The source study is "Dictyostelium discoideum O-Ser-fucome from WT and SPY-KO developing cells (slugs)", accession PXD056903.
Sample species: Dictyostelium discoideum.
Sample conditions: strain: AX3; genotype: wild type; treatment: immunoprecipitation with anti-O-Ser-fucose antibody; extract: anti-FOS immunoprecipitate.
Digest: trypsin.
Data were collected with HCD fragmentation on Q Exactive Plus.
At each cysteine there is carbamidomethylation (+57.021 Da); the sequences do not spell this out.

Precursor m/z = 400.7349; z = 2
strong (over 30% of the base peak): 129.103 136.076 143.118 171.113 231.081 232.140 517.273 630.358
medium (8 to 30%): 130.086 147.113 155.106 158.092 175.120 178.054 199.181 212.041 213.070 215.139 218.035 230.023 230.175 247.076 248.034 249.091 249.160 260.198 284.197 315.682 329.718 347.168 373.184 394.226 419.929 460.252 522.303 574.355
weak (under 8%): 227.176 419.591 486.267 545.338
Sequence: GIIGIDGR (prob. 99%)
PTMs: none | Precursor error: +0.1 ppm | Share of listed intensity explained: 50% | Bonds covered: 6 of 7 | Order not fixed by the main ion series: G1-I2
Assignments: {"y5": 517.27, "a2": 143.12, "y6": 630.36, "y2": 232.14, "b2": 171.11, "y6(2+)": 315.68, "y1": 175.12, "int(II-CO)": 199.18, "y4": 460.25, "y3": 347.17, "b3": 284.20, "y1-NH3": 158.09, "int(II)": 227.18}